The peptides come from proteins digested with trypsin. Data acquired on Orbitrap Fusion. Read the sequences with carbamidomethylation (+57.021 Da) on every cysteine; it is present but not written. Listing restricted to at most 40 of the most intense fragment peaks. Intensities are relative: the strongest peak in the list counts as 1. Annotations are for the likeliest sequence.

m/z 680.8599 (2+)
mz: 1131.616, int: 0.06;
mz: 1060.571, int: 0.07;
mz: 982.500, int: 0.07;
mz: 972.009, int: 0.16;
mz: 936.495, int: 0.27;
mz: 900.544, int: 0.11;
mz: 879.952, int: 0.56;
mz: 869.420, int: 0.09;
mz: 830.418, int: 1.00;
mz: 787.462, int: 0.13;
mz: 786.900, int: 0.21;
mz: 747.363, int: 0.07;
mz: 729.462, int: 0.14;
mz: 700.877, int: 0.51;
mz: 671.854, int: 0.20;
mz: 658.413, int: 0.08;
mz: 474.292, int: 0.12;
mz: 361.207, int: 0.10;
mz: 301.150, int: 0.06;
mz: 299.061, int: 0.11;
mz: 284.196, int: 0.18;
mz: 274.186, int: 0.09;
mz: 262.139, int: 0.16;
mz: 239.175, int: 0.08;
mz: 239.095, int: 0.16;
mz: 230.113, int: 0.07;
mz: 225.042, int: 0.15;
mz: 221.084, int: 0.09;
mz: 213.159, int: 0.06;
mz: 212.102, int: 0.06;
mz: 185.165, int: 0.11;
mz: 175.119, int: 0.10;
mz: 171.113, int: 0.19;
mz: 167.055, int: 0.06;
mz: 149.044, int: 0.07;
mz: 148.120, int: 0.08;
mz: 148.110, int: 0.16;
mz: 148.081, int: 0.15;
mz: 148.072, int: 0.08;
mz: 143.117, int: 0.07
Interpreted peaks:
262.139  y2 +DK
361.207  y3 +V
474.292  y4 +L
658.413  y6 +AI
787.462  y7 +E
900.544  y8 +L
1060.571  y9 +C
1131.616  y10 +A
230.113  b2 +QT
301.150  b3 +A
212.102  b2-H2O
869.420  b8-H2O
982.500  b9-H2O
671.854  precursor-H2O(2+)
Best hit: QTACLEAILVDK - firm
Chemical formula: C58H101N15O20S
Error: -1.1 ppm
Bonds covered: 8 of 11